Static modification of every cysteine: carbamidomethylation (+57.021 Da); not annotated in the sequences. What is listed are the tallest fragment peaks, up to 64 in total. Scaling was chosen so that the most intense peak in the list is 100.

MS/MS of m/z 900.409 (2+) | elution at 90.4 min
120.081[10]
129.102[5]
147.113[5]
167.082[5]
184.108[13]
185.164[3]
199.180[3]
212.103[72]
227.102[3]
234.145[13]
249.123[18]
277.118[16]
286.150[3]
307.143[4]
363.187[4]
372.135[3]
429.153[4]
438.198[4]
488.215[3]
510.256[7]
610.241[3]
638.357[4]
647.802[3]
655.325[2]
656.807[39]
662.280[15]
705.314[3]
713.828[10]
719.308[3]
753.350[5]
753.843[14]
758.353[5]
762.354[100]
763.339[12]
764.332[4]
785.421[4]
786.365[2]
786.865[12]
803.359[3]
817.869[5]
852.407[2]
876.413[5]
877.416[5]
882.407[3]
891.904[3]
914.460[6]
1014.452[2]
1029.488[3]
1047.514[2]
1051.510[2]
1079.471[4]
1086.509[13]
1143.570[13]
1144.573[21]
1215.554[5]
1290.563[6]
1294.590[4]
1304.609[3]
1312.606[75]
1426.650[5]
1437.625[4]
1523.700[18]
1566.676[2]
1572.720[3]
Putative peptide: FEPNPEGDEFKFESK (confidence 0.99)
Calculated mass: 1798.8050 Da
Cleavages seen: 13 of 14
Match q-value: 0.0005
Cleavage: one end was not made by the enzyme
Order not fixed by the main ion series: F1-E2
Identified fragments: {"120.081": "imm. F", "129.102": "y1-H2O", "147.113": "y1", "184.108": "int PN-CO", "212.103": "int PN", "227.102": "int EP", "234.145": "y2", "249.123": "a2", "277.118": "b2", "363.187": "y3", "438.198": "int EPNP", "488.215": "b4", "510.256": "y4", "638.357": "y5", "647.802": "y11-H2O++", "656.807": "y11++", "705.314": "y12-NH3++", "713.828": "y12++", "753.350": "y13-H2O++", "753.843": "y13-NH3++", "762.354": "y13++", "785.421": "y6", "817.869": "y14-H2O++", "891.904": "precursor-NH3++", "914.460": "y7", "1029.488": "y8", "1086.509": "y9", "1215.554": "y10", "1290.563": "b11", "1294.590": "y11-H2O", "1312.606": "y11", "1426.650": "y12", "1437.625": "b12", "1523.700": "y13", "1566.676": "b13"}

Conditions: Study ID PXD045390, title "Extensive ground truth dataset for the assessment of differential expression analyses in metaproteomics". Proteolysis was carried out with trypsin. The fragmentation method was HCD, and the measurements were made on Orbitrap Exploris 480.